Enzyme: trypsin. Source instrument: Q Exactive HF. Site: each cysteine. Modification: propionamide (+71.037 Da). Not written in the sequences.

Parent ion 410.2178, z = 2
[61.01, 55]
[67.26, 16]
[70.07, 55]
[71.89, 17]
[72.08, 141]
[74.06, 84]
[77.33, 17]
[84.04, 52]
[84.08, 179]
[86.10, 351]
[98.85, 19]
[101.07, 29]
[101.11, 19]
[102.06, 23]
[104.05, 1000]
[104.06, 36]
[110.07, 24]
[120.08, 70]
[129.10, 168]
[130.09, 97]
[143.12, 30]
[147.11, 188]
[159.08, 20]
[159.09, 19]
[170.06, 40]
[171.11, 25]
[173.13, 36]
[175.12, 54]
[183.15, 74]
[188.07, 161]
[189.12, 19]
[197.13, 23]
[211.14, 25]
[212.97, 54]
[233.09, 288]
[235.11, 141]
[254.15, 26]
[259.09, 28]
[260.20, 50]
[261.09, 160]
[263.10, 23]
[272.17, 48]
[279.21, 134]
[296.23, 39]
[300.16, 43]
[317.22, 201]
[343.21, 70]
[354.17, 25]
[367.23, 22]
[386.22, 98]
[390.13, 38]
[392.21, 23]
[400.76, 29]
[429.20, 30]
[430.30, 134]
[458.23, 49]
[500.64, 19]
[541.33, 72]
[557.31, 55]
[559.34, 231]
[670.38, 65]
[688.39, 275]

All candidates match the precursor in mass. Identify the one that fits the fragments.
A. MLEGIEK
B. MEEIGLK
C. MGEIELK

Option B, MEEIGLK. Number of matched b and y ions: 2 for A, 8 for B and 3 for C.

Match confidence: near certain, 99%
Identified fragments:
immonium M 104.05
immonium L/I 86.10
a2 233.09
y6 688.39
y5 559.34
y3 317.22
y1 147.11
immonium K-17 84.08
y1-18 129.10
b2 261.09
y4 430.30
y1-17 130.09
y5-18 541.33
y6-18 670.38
immonium E-18 84.04
y2 260.20
internal-EIG 300.16
b3 390.13
internal-EEIG 429.20
internal-IG-28 143.12
internal-EE 259.09
internal-IG 171.11
immonium E 102.06
immonium K 101.11